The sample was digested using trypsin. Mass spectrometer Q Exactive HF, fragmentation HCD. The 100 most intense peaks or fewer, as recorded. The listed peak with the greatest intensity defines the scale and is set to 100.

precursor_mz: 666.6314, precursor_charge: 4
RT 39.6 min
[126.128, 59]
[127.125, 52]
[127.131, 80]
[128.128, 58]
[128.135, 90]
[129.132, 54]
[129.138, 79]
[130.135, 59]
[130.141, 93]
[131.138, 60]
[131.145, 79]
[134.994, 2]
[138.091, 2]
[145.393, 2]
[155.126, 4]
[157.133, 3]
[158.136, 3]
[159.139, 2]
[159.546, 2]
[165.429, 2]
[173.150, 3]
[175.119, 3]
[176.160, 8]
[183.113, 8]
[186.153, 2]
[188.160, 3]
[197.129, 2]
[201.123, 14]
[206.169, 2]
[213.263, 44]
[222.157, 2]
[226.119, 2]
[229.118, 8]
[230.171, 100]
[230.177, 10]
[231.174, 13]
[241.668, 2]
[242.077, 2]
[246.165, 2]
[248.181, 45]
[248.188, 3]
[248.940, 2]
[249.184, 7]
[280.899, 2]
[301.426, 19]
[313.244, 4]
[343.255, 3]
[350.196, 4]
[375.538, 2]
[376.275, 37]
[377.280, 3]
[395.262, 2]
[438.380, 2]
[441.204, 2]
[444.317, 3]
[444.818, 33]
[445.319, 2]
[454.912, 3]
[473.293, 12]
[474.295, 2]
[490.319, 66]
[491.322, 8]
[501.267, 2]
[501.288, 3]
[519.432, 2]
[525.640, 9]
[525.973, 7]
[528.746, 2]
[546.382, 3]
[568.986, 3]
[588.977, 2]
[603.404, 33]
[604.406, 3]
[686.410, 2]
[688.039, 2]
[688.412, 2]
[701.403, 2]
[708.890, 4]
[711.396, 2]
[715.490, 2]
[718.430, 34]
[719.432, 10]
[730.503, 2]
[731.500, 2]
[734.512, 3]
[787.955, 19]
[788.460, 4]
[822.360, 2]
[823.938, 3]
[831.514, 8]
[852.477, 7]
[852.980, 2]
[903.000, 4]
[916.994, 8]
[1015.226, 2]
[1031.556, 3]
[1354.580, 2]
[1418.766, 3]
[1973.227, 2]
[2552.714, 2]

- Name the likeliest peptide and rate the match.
  1) [+229.1629]-QK[+229.1629]K[+229.1629]EEEDEELDLNK[+229.1629] | confident, 99%

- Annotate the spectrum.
  126.128 tag reporter; 127.125 tag reporter; 127.131 tag reporter; 128.128 tag reporter; 128.135 tag reporter; 129.132 tag reporter; 129.138 tag reporter; 130.135 tag reporter; 130.141 tag reporter; 131.138 tag reporter; 131.145 tag reporter; 230.171 intact tag; 231.174 intact tag 13C; 376.275 y1; 377.280 y1 13C; 473.293 y2-17; 474.295 y2-17 13C; 490.319 y2; 491.322 y2 13C; 525.640 b7(3+); 525.973 b7(3+) 13C; 603.404 y3; 604.406 y3 13C; 701.403 y4-17; 715.490 b2; 718.430 y4; 719.432 y4 13C; 787.955 b7(2+); 788.460 b7(2+) 13C; 831.514 y5; 852.477 b8(2+); 852.980 b8(2+) 13C; 916.994 b9(2+)

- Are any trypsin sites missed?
  2, namely after K2 and K3.

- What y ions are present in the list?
  y1, y2, y3, y4 and y5.